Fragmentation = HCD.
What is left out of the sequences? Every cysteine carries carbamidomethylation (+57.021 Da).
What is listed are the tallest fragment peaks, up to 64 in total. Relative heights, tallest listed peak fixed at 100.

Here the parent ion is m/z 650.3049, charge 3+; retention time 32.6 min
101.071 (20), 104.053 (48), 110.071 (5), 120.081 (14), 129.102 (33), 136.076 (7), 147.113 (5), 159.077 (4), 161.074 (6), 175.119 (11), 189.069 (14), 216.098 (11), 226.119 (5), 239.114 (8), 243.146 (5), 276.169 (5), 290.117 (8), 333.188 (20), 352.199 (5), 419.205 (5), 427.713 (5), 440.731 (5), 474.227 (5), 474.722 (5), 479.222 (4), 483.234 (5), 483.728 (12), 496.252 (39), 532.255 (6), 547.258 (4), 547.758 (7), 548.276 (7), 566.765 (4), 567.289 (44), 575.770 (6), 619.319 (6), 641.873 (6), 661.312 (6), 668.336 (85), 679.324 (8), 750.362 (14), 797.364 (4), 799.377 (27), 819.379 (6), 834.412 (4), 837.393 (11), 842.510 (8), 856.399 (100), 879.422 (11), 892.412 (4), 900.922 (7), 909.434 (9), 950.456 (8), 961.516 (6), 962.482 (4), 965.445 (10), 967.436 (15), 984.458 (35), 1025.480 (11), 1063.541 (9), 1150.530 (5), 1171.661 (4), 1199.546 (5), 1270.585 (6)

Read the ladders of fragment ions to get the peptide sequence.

At charge 3+, a precursor m/z of 650.3049 gives a neutral mass of 1947.893 Da.

The y series goes from the C-terminus, and its starting value is water plus a proton (19.018):
y1 175.119: +156.101 = R
y2 276.169: +101.050 = T
y3 333.188: +57.019 = G
y4 496.252: +163.064 = Y
y5 567.289: +71.037 = A
y6 668.336: +101.047 = T
y7 799.377: +131.041 = M
y8 856.399: +57.022 = G
y9 984.458: +128.059 = Q
y11 1199.546: +215.088 = a gap, perhaps N + T, or Q + S
y12 1270.585: +71.039 = A
The whole peptide (MH+) lies 678.32 above the last y ion, matching a gap that this step does not resolve

b ladder, starting at 1.007 for a proton, read from the N-terminus:
b2 189.069: +188.062 = a gap, perhaps G + M, or S + T
b3 290.117: +101.048 = T
b5 532.255: +242.138 = a gap, perhaps E + L/I, or K + N
b6 679.324: +147.069 = F
b7 750.362: +71.038 = A
b8 837.393: +87.031 = S
b9 965.445: +128.052 = Q
b11 1150.530: +185.085 = a gap, perhaps A + N, or G + Q

The steps fix (188.062 Da)T(242.138 Da)FASQQGMTAYGTR, where a mass stands for residues that they leave open.

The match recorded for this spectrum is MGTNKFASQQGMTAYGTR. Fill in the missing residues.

- MG: calculated 188.062, observed 188.062
- NK: calculated 242.138, observed 242.138
The peptide's calculated mass is 1947.893 Da.

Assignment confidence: 0.99
Fragment ions: 856.399: y(8), 668.336: y(6), 104.053: Imm-M, 567.289: y(5), 496.252: y(4), 984.458: y(9), 799.377: y(7), 101.071: Imm-Q, 333.188: y(3), 967.436: y(9)-NH3, 189.069: b(2), 750.362: b(7), 120.081: Imm-F, 483.728: y(9)-H2O++, 216.098: int. TN, 175.119: y(1), 837.393: b(8), 965.445: b(9), 909.434: y(17)++, 290.117: b(3), 679.324: b(6), 136.076: Imm-Y, 547.758: y(10)-H2O++, 900.922: y(17)-NH3++, 819.379: b(8)-H2O, 532.255: b(5), 661.312: b(6)-H2O, 575.770: b(11)++, 1270.585: y(12), 161.074: a(2), 276.169: y(2), 1199.546: y(11), 243.146: int. NK, 1150.530: b(11), 483.234: b(9)++, 474.227: b(9)-H2O++, 419.205: b(8)++, 479.222: y(4)-NH3, 159.077: int. GT, 566.765: b(11)-H2O++, 547.258: b(10)++